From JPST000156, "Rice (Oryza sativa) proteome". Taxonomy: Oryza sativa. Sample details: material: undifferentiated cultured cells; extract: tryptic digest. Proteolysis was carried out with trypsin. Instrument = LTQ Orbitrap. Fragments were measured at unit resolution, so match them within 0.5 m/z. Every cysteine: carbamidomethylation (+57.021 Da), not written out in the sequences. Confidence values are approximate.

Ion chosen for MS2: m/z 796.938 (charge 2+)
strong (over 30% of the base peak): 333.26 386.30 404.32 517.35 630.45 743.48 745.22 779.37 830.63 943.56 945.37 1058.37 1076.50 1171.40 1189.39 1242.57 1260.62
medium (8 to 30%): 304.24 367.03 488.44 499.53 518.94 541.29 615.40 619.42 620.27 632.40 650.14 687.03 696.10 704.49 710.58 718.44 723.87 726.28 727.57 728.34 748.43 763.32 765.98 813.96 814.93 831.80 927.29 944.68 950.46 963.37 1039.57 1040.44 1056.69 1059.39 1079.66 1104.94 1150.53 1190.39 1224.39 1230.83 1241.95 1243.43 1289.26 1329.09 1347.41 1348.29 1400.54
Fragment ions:
y3 333.26
y4 404.32
y5 517.35
y6 630.45
y7 743.48
y8 830.63
y9 943.56
y10 1056.69
y12 1230.83
y13^2+ 696.10
b6 650.14
b7 763.32
b9 963.37
b10 1076.50
b12 1260.62
y10-NH3 1039.57
b6-H2O 632.40
y8 isotope 831.80
y9 isotope 944.68
Best hit: TTCSSILSILLASAR - secure, 99%
Chemical formula: C67H121N19O23S; Monoisotopic mass: 1591.8603 Da; Bonds covered: 10 of 14; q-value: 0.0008; Neutral mass: 1591.861 Da; Stretches of unproven order: S13-R15